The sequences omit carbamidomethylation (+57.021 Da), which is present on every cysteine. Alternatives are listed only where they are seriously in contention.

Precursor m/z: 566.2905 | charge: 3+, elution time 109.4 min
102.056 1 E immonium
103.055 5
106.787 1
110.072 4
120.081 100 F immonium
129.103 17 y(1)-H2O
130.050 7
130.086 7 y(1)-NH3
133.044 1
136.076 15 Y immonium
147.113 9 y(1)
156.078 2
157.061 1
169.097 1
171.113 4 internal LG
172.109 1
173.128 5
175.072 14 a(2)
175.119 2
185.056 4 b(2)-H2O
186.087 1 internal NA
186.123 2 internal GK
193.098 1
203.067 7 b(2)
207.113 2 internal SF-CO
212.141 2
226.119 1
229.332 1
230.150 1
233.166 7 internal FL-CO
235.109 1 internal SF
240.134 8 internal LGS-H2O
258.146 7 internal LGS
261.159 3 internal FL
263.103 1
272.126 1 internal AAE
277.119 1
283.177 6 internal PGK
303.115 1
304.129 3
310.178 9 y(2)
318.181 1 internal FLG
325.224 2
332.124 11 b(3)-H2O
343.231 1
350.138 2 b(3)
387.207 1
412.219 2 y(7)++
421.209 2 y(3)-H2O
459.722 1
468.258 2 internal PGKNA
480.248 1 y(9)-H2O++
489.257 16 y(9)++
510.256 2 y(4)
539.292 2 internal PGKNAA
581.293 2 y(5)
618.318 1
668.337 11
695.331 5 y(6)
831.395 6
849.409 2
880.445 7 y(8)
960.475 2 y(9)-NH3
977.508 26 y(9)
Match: DSFLGSIPGKNAAEYK (prob. 99%)
Chemical formula: C76H117N19O25 | Precursor error: +1.7 ppm | Explained intensity: 81% | Protein's organism: Homo sapiens | Neutral mass: 1695.850 Da

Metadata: The sample derives from Homo sapiens. Sample details: material: peripheral blood mononuclear cells; treatment: untreated control; extract: cytoplasmic proteins; method: LC-MS/MS, Q Exactive. Digestion was done with trypsin. The technique used to fragment the peptides was HCD.